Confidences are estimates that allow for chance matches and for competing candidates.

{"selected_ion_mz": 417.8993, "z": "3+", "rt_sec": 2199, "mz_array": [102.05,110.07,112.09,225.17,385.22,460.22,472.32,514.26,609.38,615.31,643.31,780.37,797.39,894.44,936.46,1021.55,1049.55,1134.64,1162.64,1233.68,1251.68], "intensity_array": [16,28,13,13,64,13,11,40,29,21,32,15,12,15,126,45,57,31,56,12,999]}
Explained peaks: 472.32 [y4] | 609.38 [y5] | 385.22 [b3] | 514.26 [b4] | 643.31 [b5] | 780.37 [b6] | 936.46 [b7] | 1049.55 [b8] | 1162.64 [b9] | 460.22 [b7-17^2] | 615.31 [a5] | 1021.55 [a8] | 1134.64 [a9] | 1251.68 [p] | 102.05 [E immonium] | 110.07 [H immonium] | 112.09 [R-17 immonium]
Suggested sequence: RLDEEHRLIA (prob. 99%)
Formula: C53H90N18O17
Monoisotopic mass: 1250.6731 Da
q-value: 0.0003
Observed mass: 1250.676 Da

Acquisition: Species: Homo sapiens. Conditions of this sample: run type: fraction series; strain: SK-N-MC expressing HLA-A*02:01; material: cells; health: Ewing sarcoma; treatment: untreated; extract: HLA class I peptides (bb7.2 immunoprecipitation); fraction: 6. A protease was not used on the sample before the peptides were measured. Data acquired on Orbitrap Fusion.